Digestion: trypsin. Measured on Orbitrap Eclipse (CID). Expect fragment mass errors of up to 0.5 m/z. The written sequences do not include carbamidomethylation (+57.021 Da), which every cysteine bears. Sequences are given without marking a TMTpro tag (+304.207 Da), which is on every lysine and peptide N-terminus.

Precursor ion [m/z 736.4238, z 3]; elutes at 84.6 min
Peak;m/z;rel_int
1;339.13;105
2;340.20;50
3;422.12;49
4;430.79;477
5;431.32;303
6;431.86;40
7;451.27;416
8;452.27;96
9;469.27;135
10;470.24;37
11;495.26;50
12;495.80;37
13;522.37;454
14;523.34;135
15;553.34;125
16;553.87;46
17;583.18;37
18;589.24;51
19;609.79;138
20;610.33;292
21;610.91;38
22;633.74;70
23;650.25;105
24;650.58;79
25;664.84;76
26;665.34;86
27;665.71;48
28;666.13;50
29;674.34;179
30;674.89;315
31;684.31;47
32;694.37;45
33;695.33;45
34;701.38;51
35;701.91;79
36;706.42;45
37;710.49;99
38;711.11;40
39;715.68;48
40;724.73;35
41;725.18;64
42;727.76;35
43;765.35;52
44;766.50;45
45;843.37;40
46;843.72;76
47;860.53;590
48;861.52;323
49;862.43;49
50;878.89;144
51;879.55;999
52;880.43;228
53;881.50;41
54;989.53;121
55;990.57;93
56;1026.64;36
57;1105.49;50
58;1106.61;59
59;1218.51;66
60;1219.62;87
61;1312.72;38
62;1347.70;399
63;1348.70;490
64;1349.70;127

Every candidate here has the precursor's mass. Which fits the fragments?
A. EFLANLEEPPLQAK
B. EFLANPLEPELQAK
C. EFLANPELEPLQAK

Chosen: C (EFLANPELEPLQAK). Matched b and y fragment ions: 10 for A, 10 for B and 14 for C.

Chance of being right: 0.99
Assignments: 860.53 -> y5; 430.79 -> y5^2; 522.37 -> y2; 451.27 -> y1; 1347.70 -> b9; 861.52 -> y5 13C; 610.33 -> b8^2; 674.34 -> b9^2; 523.34 -> y2 13C; 553.34 -> a2 or b7^2; 989.53 -> y6; 650.25 -> y3; 452.27 -> y1 13C; 990.57 -> y6 13C; 664.84 -> y9^2; 1218.51 -> b8; 765.35 -> b4; 1105.49 -> b7; 495.26 -> y6^2; 694.37 -> b3